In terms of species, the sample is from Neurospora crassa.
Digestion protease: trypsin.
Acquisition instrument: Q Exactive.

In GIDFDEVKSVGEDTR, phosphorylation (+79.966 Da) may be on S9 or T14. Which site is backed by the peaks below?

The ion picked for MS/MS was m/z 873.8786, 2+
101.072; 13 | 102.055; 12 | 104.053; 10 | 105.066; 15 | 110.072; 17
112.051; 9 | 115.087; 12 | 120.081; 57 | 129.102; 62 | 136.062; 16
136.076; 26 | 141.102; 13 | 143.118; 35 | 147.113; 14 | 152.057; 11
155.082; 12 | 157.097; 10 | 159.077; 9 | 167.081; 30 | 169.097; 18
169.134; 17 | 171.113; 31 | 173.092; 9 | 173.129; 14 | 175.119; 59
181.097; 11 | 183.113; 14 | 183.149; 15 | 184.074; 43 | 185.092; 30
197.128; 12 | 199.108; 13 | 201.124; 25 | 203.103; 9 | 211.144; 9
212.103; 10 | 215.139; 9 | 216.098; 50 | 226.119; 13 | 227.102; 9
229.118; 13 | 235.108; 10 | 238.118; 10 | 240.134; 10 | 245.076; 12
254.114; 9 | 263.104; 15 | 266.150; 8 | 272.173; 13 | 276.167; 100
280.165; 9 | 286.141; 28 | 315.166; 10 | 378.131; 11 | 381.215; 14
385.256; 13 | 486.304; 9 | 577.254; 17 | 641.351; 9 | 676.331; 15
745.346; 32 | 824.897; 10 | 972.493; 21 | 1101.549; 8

y2+ at 276.167, y5+ at 577.254 and y6+ at 676.331: consistent with S9, not with T14. Modification site S9, peptide GIDFDEVKS[Phospho]VGEDTR.

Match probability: 99%
Peak identities:
- imm. E, 102.055
- imm. F, 120.081
- a2+, 143.118
- b2+, 171.113
- y1+, 175.119
- y2+, 276.167
- b3+, 286.141
- int(DFD), 378.131
- y5+, 577.254
- y6+, 676.331
- y7-H3PO4+, 745.346
- prec-H3PO4++, 824.897
- y10-H3PO4+, 1101.549